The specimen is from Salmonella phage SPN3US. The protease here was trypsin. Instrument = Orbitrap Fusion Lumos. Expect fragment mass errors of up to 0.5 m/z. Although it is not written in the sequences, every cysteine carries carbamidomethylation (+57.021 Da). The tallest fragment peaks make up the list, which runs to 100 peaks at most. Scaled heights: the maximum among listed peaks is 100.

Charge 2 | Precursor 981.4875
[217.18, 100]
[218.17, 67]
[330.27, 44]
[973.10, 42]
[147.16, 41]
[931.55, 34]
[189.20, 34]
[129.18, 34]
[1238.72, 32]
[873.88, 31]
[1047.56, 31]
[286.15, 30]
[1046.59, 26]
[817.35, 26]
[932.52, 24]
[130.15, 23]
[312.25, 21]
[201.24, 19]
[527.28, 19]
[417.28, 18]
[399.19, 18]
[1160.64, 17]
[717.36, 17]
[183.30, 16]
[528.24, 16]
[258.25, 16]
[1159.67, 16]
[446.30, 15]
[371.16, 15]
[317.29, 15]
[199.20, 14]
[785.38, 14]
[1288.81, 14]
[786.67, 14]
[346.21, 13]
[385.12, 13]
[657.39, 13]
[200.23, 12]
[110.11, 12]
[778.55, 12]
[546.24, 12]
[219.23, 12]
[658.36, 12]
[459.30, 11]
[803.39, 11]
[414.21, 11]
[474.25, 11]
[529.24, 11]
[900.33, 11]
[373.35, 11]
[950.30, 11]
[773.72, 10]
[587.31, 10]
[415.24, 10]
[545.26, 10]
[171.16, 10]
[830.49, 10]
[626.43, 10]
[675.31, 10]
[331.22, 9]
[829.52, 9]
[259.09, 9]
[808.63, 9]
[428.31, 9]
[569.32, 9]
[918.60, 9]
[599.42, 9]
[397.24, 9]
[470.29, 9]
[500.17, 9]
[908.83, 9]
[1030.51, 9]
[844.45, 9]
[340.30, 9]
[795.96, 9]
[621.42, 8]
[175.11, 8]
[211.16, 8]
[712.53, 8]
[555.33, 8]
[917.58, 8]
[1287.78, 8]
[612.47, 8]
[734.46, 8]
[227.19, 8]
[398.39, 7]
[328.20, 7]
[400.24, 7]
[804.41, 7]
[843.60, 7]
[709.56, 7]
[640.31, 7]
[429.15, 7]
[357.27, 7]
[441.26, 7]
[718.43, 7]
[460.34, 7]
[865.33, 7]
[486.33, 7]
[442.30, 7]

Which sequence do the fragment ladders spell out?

The neutral mass is 1960.960 Da for the 2+ precursor at m/z 981.4875.

y ladder (C-terminus first), start = water + proton (19.018):
y1 147.16: +128.14 = K/Q
y3 317.29: +170.13 = a mass that would fit A + V, or G + L/I
y4 446.30: +129.01 = E
y6 717.36: +271.06 = a mass that would fit D + R
y7 830.49: +113.13 = L/I
y8 931.55: +101.06 = T
y9 1046.59: +115.04 = D
y10 1159.67: +113.08 = L/I
y11 1287.78: +128.11 = K/Q
Intact peptide (MH+) less the final y ion: 674.19 = a gap that this step does not resolve

Reading the b ions from the N-terminus, with a proton (1.007) as the start:
b2 217.18: +216.17 = a mass that would fit D + T, or E + S
b3 330.27: +113.09 = L/I
b4 417.28: +87.01 = S
b5 546.24: +128.96 = E
b6 675.31: +129.07 = E
b7 803.39: +128.08 = K/Q

What the steps support is {216.17}LSEE(K/Q)LDTL{271.06}E{170.13}(K/Q); they leave the rest open. L is written for L/I.

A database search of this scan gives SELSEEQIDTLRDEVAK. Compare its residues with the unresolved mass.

Gap 216.17 -> SE (216.075)
Gap 271.06 -> RD (271.128)
Gap 170.13 -> VA (170.106)
Total: 1960.959 Da calculated, 1960.960 Da from the precursor.

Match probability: 0.99
What each peak is:
mz,ion
147.16,y1
317.29,y3
446.30,y4
717.36,y6
830.49,y7
931.55,y8
1046.59,y9
1159.67,y10
1287.78,y11
873.88,y15++
217.18,b2
330.27,b3
417.28,b4
546.24,b5
675.31,b6
803.39,b7
129.18,y1-H2O
428.31,y4-H2O
199.20,b2-H2O
312.25,b3-H2O
399.19,b4-H2O
657.39,b6-H2O
785.38,b7-H2O
189.20,a2
718.43,y6 isotope
804.41,b7 isotope
932.52,y8 isotope